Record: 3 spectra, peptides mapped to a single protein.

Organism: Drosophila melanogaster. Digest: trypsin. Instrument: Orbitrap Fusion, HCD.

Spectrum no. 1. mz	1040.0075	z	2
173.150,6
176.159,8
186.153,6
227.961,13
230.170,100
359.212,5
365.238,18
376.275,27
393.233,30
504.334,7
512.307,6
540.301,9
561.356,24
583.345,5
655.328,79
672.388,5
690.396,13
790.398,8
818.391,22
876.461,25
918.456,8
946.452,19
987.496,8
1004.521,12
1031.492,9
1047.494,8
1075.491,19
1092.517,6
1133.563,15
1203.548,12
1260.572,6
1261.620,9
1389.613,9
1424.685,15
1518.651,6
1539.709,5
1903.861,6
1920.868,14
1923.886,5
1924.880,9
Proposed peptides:
* (tmt)-YFDYQEQGEEGQK(tmt), almost certain, 99%
What each peak is:
- 230.170: whole tag
- 655.328: b_3
- 393.233: b_1
- 376.275: y_1
- 876.461: y_6
- 561.356: y_3
- 818.391: b_4
- 1075.491: b_6
- 946.452: b_5
- 365.238: a_1
- 1424.685: y_10
- 1133.563: y_8
- 690.396: y_4
- 1203.548: b_7
- 1004.521: y_7
- 540.301: b_2
- 1389.613: b_9
- 1031.492: prec-NH3++
- 1261.620: y_9
- 790.398: a_4
- 987.496: y_7-NH3
- 1047.494: a_6
- 918.456: a_5
- 504.334: y_2
- 512.307: a_2
- 1518.651: b_10
- 1260.572: b_8
- 1539.709: y_11
- 672.388: y_4-H2O

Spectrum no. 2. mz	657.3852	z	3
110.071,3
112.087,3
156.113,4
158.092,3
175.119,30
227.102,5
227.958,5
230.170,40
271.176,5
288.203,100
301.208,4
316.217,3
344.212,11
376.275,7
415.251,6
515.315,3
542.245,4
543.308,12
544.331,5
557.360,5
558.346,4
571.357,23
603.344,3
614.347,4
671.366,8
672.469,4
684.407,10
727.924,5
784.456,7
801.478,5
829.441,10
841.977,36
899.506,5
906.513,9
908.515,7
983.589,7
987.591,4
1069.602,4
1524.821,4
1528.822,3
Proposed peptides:
* (tmt)-NAQAGLK(tmt)PESIDIR, almost certain, 99%
What each peak is:
- 288.203: y_2
- 230.170: whole tag
- 841.977: b_12++
- 175.119: y_1
- 571.357: b_7++
- 543.308: b_3
- 344.212: b_1
- 829.441: y_7
- 684.407: b_9++
- 671.366: b_5
- 784.456: b_6
- 415.251: b_2
- 727.924: b_10++
- 227.102: int PE
- 271.176: y_2-NH3
- 614.347: b_4
- 542.245: int PESID
- 603.344: y_5
- 112.087: immonium R-NH3
- 158.092: y_1-NH3
- 316.217: a_1
- 515.315: a_3

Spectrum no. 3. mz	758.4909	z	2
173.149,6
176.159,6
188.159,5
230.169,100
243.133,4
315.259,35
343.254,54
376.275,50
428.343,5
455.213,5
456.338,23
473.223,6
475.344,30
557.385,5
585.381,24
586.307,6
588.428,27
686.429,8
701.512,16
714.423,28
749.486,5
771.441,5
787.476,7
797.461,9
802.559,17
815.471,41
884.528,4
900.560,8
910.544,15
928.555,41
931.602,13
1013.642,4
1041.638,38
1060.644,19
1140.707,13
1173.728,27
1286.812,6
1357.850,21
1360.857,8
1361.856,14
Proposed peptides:
* (tmt)-IIEETLLVK(tmt), almost certain, 99%
What each peak is:
- 230.169: whole tag
- 343.254: b_1
- 376.275: y_1
- 815.471: b_5
- 928.555: b_6
- 1041.638: b_7
- 315.259: a_1
- 475.344: y_2
- 714.423: b_4
- 588.428: y_3
- 1173.728: y_8
- 585.381: b_3
- 456.338: b_2
- 1060.644: y_7
- 802.559: y_5
- 701.512: y_4
- 910.544: b_6-H2O
- 931.602: y_6
- 1140.707: b_8
- 797.461: b_5-H2O
- 900.560: a_6
- 686.429: a_4
- 787.476: a_5
- 473.223: int IEET
- 749.486: prec-H2O++
- 428.343: a_2
- 557.385: a_3
- 1013.642: a_7
- 243.133: int IE

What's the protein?
Actin-related protein 2/3 complex subunit 2 (Arpc2, Q9VIM5).

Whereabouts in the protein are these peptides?
IIEETLLVK (10-18), NAQAGLKPESIDIR (21-34), YFDYQEQGEEGQK (128-140).

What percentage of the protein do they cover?
Coverage 12% (36/301 residues).